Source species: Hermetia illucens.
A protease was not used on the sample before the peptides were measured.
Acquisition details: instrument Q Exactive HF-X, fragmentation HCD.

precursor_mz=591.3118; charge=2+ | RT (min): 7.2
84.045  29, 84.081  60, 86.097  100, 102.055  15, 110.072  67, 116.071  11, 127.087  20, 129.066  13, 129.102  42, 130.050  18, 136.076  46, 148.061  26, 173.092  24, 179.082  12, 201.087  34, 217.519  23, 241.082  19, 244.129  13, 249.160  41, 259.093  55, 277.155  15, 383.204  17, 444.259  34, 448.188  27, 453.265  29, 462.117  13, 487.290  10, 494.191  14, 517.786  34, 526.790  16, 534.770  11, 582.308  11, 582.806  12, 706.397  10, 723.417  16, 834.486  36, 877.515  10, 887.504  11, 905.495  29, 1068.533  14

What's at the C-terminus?
The residue is glutamate (E).

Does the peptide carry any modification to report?
No reportable modification.

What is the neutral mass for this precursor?
1180.609 Da, where the mass equals 2 times (m/z − 1.00728).

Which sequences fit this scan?
IYTRATKAEE
P(correct): 0.99
Other possibilities: n/a

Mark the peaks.
  84.045 immonium E-H2O
  84.081 immonium K-NH3
  86.097 immonium L/I
  102.055 immonium E
  130.050 y(1)-H2O
  136.076 immonium Y
  148.061 y(1)
  173.092 internal-AT
  201.087 internal-AE
  249.160 a(2)
  259.093 y(2)-H2O
  277.155 b(2)
  444.259 b(8)-H2O²⁺
  453.265 b(8)²⁺
  517.786 b(9)²⁺
  534.770 y(9)²⁺
  582.308 precursor-H2O²⁺
  582.806 precursor-NH3²⁺
  834.486 b(7)
  887.504 b(8)-H2O
  1068.533 y(9)